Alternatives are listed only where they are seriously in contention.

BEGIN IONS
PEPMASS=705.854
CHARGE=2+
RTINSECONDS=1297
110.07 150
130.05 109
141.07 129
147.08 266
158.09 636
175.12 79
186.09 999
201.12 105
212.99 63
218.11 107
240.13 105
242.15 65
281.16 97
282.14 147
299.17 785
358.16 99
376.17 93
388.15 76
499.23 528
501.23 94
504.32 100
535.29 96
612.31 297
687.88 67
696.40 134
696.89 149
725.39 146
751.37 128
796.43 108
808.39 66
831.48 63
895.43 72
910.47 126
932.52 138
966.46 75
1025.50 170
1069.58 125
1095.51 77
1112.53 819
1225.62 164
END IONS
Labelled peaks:
147.08 → y1 +Q
218.11 → y2 +A
499.23 → y5 +HGS
612.31 → y6 +I
725.39 → y7 +I
796.43 → y8 +A
910.47 → y9 +N
1025.50 → y10 +D
1112.53 → y11 +S
1225.62 → y12 +I
186.09 → b2 +NA
299.17 → b3 +I
501.23 → b5 +SD
130.05 → y1-NH3
1095.51 → y11-NH3
281.16 → b3-H2O
282.14 → b3-NH3
158.09 → a2
201.12 → internal IS
388.15 → internal SDNA
110.07 → imm(H)
Interpretation: NAISDNAIIHGSAQ
Chance of being right: 99%
Matched intensity: 76%; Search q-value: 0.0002; Neutral mass: 1409.693 Da; Specificity: one end was not made by the enzyme

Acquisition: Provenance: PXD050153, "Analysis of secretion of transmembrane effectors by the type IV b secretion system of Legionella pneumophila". The sample was obtained from Legionella pneumophila. Enzymatic digestion was performed using trypsin. Acquired on Q Exactive with HCD.